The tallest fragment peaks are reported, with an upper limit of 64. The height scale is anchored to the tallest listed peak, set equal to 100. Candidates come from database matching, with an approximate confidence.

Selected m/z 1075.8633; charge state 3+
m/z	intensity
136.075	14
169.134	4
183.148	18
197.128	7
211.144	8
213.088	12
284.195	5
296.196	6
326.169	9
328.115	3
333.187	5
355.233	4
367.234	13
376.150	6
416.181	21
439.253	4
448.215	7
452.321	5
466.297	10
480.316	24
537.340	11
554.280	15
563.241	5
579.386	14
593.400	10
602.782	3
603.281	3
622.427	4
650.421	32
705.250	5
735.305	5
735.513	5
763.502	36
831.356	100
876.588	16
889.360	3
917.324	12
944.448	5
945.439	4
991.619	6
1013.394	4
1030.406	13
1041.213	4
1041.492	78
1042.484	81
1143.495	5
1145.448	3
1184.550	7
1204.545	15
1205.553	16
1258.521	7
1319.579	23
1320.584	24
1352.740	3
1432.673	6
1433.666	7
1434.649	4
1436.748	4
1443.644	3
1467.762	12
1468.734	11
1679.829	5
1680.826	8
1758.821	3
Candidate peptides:
- LGIPVVAIIDSNC(+57.02)DPDLIDYPIPGNDDASR picked at isotope +1	leaning, 80%
- LGIPVVAIIDSN(+0.98)C(+57.02)DPDLIDYPIPGNDDASR	doubtful, 5%
- other	doubtful, 15%
The extra dalton could be deamidation or an isotope peak.
Annotated peaks for the leading candidate: 831.356: y8, 1041.492: y10, 763.502: b8, 650.421: b7, 1320.584: y12 M+1, 480.316: b5, 1319.579: y12, 416.181: y8^2, 183.148: internal IP-CO, 1205.553: y11 M+1, 876.588: b9, 554.280: internal PDLID, 1204.545: y11, 579.386: b6, 136.075: imm Y, 367.234: internal GIPV, 213.088: internal DP, 1467.762: b14, 593.400: internal PVVAII, 326.169: internal PDL, 211.144: internal IP, 1680.826: b16 M+1, 448.215: y4, 1433.666: y13 M+1, 197.128: internal PV, 376.150: internal DYP, 991.619: b10, 296.196: internal PVV, 1432.673: y13, 452.321: a5, 333.187: y3, 1679.829: b16, 944.448: y9, 735.513: a8, 563.241: y5, 284.195: b3, 622.427: a7, 439.253: internal PDLI, 169.134: internal PV-CO, 603.281: y11^2 M+1, 328.115: internal DPD, 1352.740: b13, 602.782: y11^2

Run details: Proteins were proteolysed with trypsin. MS2 spectra: HCD, acquired on Orbitrap Exploris 480.